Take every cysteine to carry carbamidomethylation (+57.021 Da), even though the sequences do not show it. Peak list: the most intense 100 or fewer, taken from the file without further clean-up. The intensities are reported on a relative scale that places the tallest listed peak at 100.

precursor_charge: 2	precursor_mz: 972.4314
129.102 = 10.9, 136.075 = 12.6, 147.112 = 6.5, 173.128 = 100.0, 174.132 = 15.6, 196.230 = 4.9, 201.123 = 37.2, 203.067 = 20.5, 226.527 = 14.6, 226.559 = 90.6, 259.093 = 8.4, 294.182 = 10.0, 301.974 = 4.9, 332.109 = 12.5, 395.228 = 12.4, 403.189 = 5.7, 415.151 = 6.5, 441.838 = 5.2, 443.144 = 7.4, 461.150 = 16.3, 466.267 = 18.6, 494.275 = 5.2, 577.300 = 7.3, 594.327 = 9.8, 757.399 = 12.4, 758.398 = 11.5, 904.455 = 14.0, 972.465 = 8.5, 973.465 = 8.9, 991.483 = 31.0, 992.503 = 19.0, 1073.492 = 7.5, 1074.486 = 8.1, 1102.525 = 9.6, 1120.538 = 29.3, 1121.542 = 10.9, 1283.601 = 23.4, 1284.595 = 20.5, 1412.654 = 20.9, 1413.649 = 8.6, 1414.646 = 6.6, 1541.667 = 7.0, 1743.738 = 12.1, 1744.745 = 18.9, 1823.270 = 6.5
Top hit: TVSDEEYESFYQATFK [0.99]
PTMs: none
Theoretical neutral mass: 1942.8473 Da
Mass error: +0.5 ppm
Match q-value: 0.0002
Protein: Histidine kinase/HSP90-like ATPase domain-containing protein (FOMPIDRAFT_1022261, S8EHG1)
Location: 312-327
Observed mass: 1942.848 Da
Order not shown by the fragments: T1-V2, S3-D4
Assigned peaks: a2 (173.128); b2 (201.123); y8 (991.483); y9 (1120.538); y10 (1283.601); y11 (1412.654); SD internal (203.067); y10 isotope (1284.595); y14 isotope (1744.745); y4 (466.267); SDEE internal (461.150); a2 isotope (174.132); y7 (904.455); immonium Y (136.075); SDE internal (332.109); y3 (395.228); y6 (757.399); y14 (1743.738); y6 isotope (758.398); y9 isotope (1121.542); y1-H2O (129.102); y2 (294.182); y5 (594.327); y9-H2O (1102.525); y11 isotope (1413.649); EE internal (259.093); y5-NH3 (577.300); y12 (1541.667); y11 2nd isotope (1414.646); y1 (147.112); b4 (403.189)

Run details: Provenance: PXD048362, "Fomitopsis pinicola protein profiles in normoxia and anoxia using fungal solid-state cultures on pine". The sample originates from Fomitopsis pinicola. Digestion: trypsin. MS instrument: Orbitrap Exploris 480.